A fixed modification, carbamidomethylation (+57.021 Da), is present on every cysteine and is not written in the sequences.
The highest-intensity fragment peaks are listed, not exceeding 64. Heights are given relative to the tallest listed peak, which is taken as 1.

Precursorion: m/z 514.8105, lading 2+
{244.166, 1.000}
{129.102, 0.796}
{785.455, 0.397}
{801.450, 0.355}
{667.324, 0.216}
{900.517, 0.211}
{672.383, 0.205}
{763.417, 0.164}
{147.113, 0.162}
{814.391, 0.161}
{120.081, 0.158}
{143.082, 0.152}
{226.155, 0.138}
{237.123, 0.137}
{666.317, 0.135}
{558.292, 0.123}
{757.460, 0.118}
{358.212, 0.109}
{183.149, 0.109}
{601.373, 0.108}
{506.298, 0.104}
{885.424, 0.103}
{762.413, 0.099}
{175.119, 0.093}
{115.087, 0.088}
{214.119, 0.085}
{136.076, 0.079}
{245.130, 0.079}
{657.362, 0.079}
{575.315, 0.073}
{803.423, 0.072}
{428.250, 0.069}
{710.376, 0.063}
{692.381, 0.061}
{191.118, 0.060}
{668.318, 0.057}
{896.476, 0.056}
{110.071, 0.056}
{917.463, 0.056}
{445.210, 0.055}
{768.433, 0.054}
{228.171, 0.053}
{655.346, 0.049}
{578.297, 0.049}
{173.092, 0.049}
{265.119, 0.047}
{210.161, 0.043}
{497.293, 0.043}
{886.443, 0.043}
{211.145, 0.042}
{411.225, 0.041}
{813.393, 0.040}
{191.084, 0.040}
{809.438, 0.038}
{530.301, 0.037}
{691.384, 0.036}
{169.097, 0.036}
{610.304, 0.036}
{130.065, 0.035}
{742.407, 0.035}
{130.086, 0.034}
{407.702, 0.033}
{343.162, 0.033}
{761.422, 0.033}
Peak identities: 147.113: y1 +K | 244.166: y2 +P | 601.373: y5 +PFI | 801.450: y7 +EA | 900.517: y8 +V | 228.171: b2 +KV | 428.250: b4 +EA | 785.455: b7 +PFI | 129.102: y1-H2O | 130.086: y1-NH3 | 226.155: y2-H2O | 210.161: b2-H2O | 211.145: b2-NH3 | 411.225: b4-NH3 | 655.346: b6-NH3 | 768.433: b7-NH3 | 757.460: a7 | 506.298: p-NH3^2+ | 169.097: int. AP | 245.130: int. PF | 358.212: int. PFI | 445.210: int. EAPF | 120.081: imm(F)
First choice: KVEAPFIPK, leaning; or KVEAPFLPK, doubtful
I/L variants: identical fragment masses.
Neutral mass: 1027.606 Da

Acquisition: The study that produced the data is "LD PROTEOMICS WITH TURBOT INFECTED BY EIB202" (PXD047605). The analysed material came from Scophthalmus maximus. Sample conditions: material: liver lipid droplets; time: 48 hours post-injection; treatment: PBS injection (control). Protease: trypsin. Peptides were fragmented with HCD and the spectra were recorded on Q Exactive HF.